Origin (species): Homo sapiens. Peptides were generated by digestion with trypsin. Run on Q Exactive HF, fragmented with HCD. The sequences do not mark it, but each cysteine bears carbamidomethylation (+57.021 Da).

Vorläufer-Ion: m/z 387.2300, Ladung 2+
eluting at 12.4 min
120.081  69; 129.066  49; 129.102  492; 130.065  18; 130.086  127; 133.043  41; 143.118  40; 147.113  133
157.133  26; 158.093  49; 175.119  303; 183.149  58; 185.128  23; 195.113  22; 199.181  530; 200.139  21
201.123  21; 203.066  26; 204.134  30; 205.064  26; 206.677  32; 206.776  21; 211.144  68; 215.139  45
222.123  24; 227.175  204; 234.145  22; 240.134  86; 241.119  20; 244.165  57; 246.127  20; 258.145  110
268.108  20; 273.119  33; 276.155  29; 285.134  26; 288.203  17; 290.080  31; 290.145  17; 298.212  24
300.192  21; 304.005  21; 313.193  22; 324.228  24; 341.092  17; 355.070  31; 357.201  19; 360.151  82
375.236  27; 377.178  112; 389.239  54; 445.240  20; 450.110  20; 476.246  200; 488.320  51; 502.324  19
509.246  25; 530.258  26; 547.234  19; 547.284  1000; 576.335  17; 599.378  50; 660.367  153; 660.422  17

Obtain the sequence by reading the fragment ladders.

The uncharged mass of the precursor at m/z 387.2300 (2+) is 772.445 Da.

y series, C-terminal residue first, counted from water plus a proton (19.018):
y1 175.119: +156.101 = R
y2 290.145: +115.026 = D
y3 377.178: +87.033 = S
y4 476.246: +99.068 = V
y5 547.284: +71.038 = A
y6 660.367: +113.083 = L/I
From the final y ion to the full peptide (MH+): 113.09 = L/I

From the N-terminus, the b series, with one proton (1.007) as its origin:
b2 227.175: +226.168 = possibly L/I + L/I
b3 298.212: +71.037 = A

The matching sequence is LLAVSDR, which has a calculated mass of 772.444 Da. Caveat: nothing in these steps tells L from I.

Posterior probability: 99%
Interpreted peaks:
  175.119 y1
  290.145 y2
  377.178 y3
  476.246 y4
  547.284 y5
  660.367 y6
  227.175 b2
  298.212 b3
  158.093 y1-17
  273.119 y2-17
  360.151 y3-17
  530.258 y5-17
  199.181 a2
  157.133 internal LA-28
  185.128 internal LA
  203.066 internal SD
  240.134 internal AVS-18
  258.145 internal AVS